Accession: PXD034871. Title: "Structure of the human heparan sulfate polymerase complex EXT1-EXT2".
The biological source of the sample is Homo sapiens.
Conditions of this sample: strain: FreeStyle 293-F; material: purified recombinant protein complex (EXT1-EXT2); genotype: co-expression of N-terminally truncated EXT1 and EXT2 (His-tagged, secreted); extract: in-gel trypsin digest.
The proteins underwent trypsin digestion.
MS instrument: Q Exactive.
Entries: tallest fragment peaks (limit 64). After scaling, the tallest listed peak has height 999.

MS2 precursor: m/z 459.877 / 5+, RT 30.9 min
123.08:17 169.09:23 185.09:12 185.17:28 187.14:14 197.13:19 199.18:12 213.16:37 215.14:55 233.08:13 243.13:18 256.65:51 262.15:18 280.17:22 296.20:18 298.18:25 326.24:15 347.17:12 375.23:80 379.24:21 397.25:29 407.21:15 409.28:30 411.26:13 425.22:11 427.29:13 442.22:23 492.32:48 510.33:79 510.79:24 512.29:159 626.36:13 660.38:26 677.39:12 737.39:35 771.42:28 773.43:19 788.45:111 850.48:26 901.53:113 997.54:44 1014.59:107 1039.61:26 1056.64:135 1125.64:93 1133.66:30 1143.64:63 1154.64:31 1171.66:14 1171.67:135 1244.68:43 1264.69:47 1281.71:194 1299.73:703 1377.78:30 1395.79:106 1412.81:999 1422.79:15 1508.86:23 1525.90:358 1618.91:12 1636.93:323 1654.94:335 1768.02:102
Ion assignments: 262.15 (y2 +SR), 375.23 (y3 +I), 512.29 (y4 +H), 256.65 (y4++), 1056.64 (y8), 1171.67 (y9 +D), 1299.73 (y10 +Q), 1412.81 (y11 +I), 1525.90 (y12 +I), 1654.94 (y13 +E), 1768.02 (y14 +L), 213.16 (b2 +IV), 326.24 (b3 +L), 427.29 (b4 +T), 1039.61 (y8-NH3), 1154.64 (y9-NH3), 1281.71 (y10-H2O), 1395.79 (y11-NH3), 1508.86 (y12-NH3), 1636.93 (y13-H2O), 409.28 (b4-H2O), 510.33 (b5-H2O), 185.17 (a2), 187.14 (internal LT-CO), 197.13 (internal LT-H2O), 215.14 (internal LT), 243.13 (internal LE)
Proposed sequence: IVLTTLEIIQDRIFKHISR
Chance of being right: 0.99
PTMs: none; Molecular formula: C105H179N29O28; Theoretical neutral mass: 2294.3474 Da; Matched intensity: 77%; Backbone bonds with an ion: 13 of 18; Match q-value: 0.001; Organism: Homo sapiens; Residues the ladder does not order: I1-V2, R12-K15, S18-R19